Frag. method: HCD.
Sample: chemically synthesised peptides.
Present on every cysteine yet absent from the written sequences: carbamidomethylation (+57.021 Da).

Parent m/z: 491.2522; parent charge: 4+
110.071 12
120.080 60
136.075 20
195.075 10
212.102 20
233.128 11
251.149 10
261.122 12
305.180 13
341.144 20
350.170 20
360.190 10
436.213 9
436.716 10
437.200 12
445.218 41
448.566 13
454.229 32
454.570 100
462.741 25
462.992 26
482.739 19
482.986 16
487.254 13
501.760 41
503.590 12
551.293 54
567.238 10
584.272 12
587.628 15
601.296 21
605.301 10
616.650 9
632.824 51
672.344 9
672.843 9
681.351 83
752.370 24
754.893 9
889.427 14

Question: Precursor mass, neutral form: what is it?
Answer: 1960.980 Da, i.e. (m/z − 1.00728) × 4.

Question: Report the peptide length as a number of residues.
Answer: A total of 16 residues.

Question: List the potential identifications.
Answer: NPELFPYVLHFYHTGK (confident)

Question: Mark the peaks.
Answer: 110.071 (imm(H)) | 120.080 (imm(F)) | 136.075 (imm(Y)) | 195.075 (b2-NH3) | 212.102 (b2) | 233.128 (int(PY-CO)) | 251.149 (int(LH)) | 261.122 (int(PY)) | 305.180 (y3) | 341.144 (b3) | 360.190 (int(PYV)) | 436.213 (b4-H2O) | 437.200 (b4-NH3) | 445.218 (y7++) | 454.229 (b4) | 454.570 (y11+++) | 462.741 (y15++++) | 462.992 (y15++++ iso1) | 487.254 (int(PELF)) | 501.760 (y8++) | 503.590 (y12+++) | 551.293 (y9++) | 584.272 (b5-NH3) | 601.296 (b5) | 605.301 (y5) | 616.650 (y15+++) | 632.824 (y10++) | 672.344 (y11-H2O++) | 672.843 (y11-NH3++) | 681.351 (y11++) | 752.370 (y6) | 889.427 (y7)